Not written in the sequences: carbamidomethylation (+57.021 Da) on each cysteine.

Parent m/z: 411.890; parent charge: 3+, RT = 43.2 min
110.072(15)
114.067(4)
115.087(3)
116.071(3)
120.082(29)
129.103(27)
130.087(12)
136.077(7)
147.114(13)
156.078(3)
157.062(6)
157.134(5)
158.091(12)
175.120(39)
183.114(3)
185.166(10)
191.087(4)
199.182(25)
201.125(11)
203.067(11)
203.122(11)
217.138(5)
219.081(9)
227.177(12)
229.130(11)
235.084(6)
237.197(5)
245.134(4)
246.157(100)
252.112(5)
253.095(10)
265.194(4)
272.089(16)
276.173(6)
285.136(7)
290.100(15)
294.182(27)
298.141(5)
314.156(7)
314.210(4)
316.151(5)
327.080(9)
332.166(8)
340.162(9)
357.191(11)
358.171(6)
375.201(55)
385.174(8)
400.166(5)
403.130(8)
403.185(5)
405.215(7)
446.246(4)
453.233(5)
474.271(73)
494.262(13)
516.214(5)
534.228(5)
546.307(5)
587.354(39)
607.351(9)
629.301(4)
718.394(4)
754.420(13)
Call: LLSDSMLVEAR (0.99)
PTMs: none | Monoisotopic mass: 1232.6435 Da | Cleavages seen: 8 of 10 | Source protein: Histone deacetylase 11 (HDAC11, Q96DB2) | Protein's organism: Homo sapiens | Observed mass: 1232.648 Da
Fragment ions: y2 246.157, y4 474.271, y3 375.201, y1 175.120, y5 587.354, y5^2 294.182, a2 199.182, internal SDS-H2O 272.089, internal SDS 290.100, y1-NH3 158.091, b2 227.177, y2-NH3 229.130, internal LS 201.125, internal SD 203.067, y3-H2O 357.191, internal SM 219.081, internal SML 332.166, internal SML-H2O 314.156, y3-NH3 358.171, internal LSD-H2O 298.141, internal ML-CO 217.138, internal LSD 316.151, internal LSDS 403.185, internal SM-CO 191.087, b6-H2O 629.301, internal ML 245.134, y6 718.394, b3 314.210, internal LS-H2O 183.114

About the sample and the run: Species sampled: Homo sapiens. Digestion enzyme: trypsin. Fragmentation technique: HCD.